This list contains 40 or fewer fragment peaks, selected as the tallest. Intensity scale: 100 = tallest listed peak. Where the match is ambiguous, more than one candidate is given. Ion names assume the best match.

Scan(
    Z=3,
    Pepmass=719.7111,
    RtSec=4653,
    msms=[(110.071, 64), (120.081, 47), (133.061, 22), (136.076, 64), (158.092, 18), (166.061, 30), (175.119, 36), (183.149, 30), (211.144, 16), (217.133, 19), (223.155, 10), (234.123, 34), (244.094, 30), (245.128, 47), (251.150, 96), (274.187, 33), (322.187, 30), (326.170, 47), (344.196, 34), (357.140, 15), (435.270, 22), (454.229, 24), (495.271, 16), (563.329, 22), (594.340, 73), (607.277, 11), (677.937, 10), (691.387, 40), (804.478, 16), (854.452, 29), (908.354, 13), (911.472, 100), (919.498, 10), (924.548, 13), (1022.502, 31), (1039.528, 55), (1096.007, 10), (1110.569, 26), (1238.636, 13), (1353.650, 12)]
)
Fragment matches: 175.12 y_1 | 322.19 y_2 | 435.27 y_3 | 563.33 y_4 | 854.45 y_6 | 911.47 y_7 | 1039.53 y_8 | 1110.57 y_9 | 1238.64 y_10 | 1353.65 y_11 | 251.15 b_2 | 495.27 b_4 | 594.34 b_5 | 691.39 b_6 | 804.48 b_7 | 919.50 b_8 | 158.09 y_1-NH3 | 1022.50 y_8-NH3 | 223.16 a_2 | 183.15 PL-CO internal | 211.14 PL internal | 217.13 PF-CO internal | 244.09 DQ internal | 245.13 PF internal | 326.17 PLD internal | 344.20 PFV internal | 454.23 PLDQ internal | 110.07 imm(H) | 120.08 imm(F) | 136.08 imm(Y)
Leading candidate: IHPFVPLDQAQGYQQLFR - 99%
Theoretical neutral mass: 2156.1167 Da
Protein match: Glycine dehydrogenase (decarboxylating), mitochondrial (GLDC, P23378)
Location: 579-596
Protein's organism: Homo sapiens
Neutral mass: 2156.111 Da

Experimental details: Species of origin: Homo sapiens. Sample details: clinical group: histologically normal; time: adult; material: liver; extract: basic reversed-phase peptide fractionation; method: basic reversed-phase fractionation, LTQ Orbitrap Elite; fraction: 14. Fragmented by HCD.